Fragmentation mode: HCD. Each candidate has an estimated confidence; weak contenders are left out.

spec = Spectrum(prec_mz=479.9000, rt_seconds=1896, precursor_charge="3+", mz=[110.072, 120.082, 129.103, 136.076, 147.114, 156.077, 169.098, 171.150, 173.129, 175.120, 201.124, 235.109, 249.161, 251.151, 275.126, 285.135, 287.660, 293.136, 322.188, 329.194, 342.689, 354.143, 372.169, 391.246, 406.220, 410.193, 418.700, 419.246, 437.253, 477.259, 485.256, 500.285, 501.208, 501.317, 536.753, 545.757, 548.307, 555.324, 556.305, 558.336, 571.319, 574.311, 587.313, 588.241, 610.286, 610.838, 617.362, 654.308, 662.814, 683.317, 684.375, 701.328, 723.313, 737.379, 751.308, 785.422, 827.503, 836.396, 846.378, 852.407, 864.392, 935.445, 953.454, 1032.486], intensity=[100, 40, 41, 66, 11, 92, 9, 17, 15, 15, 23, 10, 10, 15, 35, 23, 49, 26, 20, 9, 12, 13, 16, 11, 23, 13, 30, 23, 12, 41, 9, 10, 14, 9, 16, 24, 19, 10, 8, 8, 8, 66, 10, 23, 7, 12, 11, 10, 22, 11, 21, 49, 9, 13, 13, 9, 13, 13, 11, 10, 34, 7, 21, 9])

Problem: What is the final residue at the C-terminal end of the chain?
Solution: Histidine, H.

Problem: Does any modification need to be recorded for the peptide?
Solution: None to report.

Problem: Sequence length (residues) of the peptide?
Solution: Its length is 12 residues.

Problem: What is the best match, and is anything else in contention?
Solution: LSFHTDYPALHH (90%)

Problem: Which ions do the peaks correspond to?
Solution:
110.072,H immonium
156.077,y1
136.076,Y immonium
574.311,y5
701.328,b6
287.660,y5^2
477.259,y4
120.082,F immonium
275.126,y2-H2O
864.392,b7
293.136,y2
545.757,y9^2
406.220,y3
285.135,internal FH
201.124,b2
662.814,y11^2
953.454,y8
322.188,internal ALH
536.753,y9-H2O^2
372.169,internal SFH
251.151,internal LH
173.129,a2
501.208,internal FHTD
737.379,y6
354.143,internal HTD
836.396,a7
683.317,b6-H2O
846.378,b7-H2O
852.407,y7
235.109,internal SF
169.098,internal PA
1032.486,b9
485.256,b4
935.445,y8-H2O
610.286,y10-H2O^2

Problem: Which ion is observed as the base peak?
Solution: Identity of m/z 110.072: H immonium - the immonium ion of histidine.

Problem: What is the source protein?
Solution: Gamma-butyrobetaine dioxygenase (BBOX1, O75936), residues 199 to 210.